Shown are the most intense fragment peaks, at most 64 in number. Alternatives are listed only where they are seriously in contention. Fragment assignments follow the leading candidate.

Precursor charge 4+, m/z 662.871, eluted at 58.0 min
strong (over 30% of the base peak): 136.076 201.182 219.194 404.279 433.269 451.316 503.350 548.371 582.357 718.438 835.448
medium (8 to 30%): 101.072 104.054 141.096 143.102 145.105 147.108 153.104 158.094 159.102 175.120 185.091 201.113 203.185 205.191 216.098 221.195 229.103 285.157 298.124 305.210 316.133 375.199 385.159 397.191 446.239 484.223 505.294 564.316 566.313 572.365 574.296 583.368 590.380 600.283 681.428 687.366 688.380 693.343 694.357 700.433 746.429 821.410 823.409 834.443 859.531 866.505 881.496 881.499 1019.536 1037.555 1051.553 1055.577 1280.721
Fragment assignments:
imm(M)	104.054
imm(Y)	136.076
internal-SP	185.091
internal-SQ	216.098
internal-VNA	285.157
internal-SPM-H2O	298.124
intact tag	305.210
internal-SPM	316.133
b1	404.279
y1	451.316
b2	503.350
b3-H2O	572.365
y2	582.357
b3	590.380
internal-PMSVNA	600.283
y3	681.428
b4-H2O	700.433
b4	718.438
y5	866.505
b5	881.499
b7-H2O	1037.555
b7	1055.577
Hits:
1) [iTRAQ8plex]-VVSQYSSLLSPMSVNAVMK[iTRAQ8plex] - 99%
Modifications: an iTRAQ 8-plex tag on the N-terminus and an iTRAQ 8-plex tag on K19 | Elemental formula: C103[13C]14H198N28[15N]2O34S2 | Calculated mass: 2647.4539 Da | Explained intensity: 49% | Species: Homo sapiens | Residues the ladder does not order: L8-V14, N15-A16

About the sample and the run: The sample was obtained from Homo sapiens. Conditions of this sample: strain: Calu-3; material: cells. Peptides were produced with trypsin as the protease. The spectra were recorded on TripleTOF 5600.